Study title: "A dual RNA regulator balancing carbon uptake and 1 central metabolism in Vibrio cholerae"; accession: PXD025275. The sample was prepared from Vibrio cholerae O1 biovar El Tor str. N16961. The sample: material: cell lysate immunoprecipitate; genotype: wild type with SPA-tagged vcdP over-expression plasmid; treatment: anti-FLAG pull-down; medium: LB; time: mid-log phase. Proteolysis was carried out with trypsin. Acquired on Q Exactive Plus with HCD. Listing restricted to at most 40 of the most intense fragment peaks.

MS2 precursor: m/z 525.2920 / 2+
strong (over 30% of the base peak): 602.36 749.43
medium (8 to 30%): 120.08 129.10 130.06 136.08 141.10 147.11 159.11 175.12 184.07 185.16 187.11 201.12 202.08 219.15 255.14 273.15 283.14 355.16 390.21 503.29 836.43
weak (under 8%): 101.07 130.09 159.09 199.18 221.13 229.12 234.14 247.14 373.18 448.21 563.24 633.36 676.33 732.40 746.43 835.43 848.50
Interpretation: GGSVFVLNTR (confidence 0.99)
Formula: C46H76N14O14
Mass error: +2.8 ppm
Share of listed intensity explained: 56%
Cleavages seen: 6 of 9
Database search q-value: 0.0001
Protein's organism: Vibrio cholerae
Stretches of unproven order: G1-S3, N8-T9
Fragment assignments: 175.12 -> y1, 390.21 -> y3, 503.29 -> y4, 602.36 -> y5, 749.43 -> y6, 848.50 -> y7, 202.08 -> b3, 448.21 -> b5, 373.18 -> y3-17, 732.40 -> y6-17, 184.07 -> b3-18, 283.14 -> b4-18, 159.11 -> internal SV-28, 187.11 -> internal SV, 219.15 -> internal VF-28, 247.14 -> internal VF, 120.08 -> imm(F)